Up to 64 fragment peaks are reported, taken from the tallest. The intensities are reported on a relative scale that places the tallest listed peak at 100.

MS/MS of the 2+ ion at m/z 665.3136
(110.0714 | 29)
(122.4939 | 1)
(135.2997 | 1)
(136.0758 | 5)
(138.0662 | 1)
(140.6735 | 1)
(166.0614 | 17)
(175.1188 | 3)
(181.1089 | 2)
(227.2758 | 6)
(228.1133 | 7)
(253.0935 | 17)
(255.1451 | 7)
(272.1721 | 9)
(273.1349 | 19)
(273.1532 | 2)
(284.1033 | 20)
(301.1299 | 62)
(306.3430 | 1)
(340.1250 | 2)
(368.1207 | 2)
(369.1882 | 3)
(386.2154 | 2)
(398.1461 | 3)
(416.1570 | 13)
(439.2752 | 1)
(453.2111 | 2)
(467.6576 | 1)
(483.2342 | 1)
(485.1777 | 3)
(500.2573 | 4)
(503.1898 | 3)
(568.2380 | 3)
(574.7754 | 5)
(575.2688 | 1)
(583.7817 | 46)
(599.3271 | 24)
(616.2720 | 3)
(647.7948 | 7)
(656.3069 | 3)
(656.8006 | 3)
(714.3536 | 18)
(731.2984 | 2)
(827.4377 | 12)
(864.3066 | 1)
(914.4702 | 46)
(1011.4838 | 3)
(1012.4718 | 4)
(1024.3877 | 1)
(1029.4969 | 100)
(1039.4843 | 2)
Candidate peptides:
#1 YHDSLDVNNPR | very strong, 99%
PTMs: none
Elemental formula: C56H84N18O20
Theoretical neutral mass: 1328.6109 Da
Precursor mass error: +1.3 ppm
Cleavages seen: 10 of 10
Termini: one end was not made by the enzyme
Fragment ions: 175.1188 (y1); 272.1721 (y2); 386.2154 (y3); 500.2573 (y4); 599.3271 (y5); 714.3536 (y6); 827.4377 (y7); 914.4702 (y8); 1029.4969 (y9); 583.7817 (y10++); 301.1299 (b2); 416.1570 (b3); 503.1898 (b4); 616.2720 (b5); 731.2984 (b6); 255.1451 (y2-NH3); 369.1882 (y3-NH3); 483.2342 (y4-NH3); 1011.4838 (y9-H2O); 1012.4718 (y9-NH3); 574.7754 (y10-H2O++); 575.2688 (y10-NH3++); 398.1461 (b3-H2O); 485.1777 (b4-H2O); 273.1349 (a2); 656.3069 (p-H2O++); 656.8006 (p-NH3++); 253.0935 (internal-HD); 340.1250 (internal-HDS); 453.2111 (internal-HDSL); 110.0714 (Imm-H); 136.0758 (Imm-Y)

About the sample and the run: Digestion protease: trypsin. The experiment used HCD for fragmentation.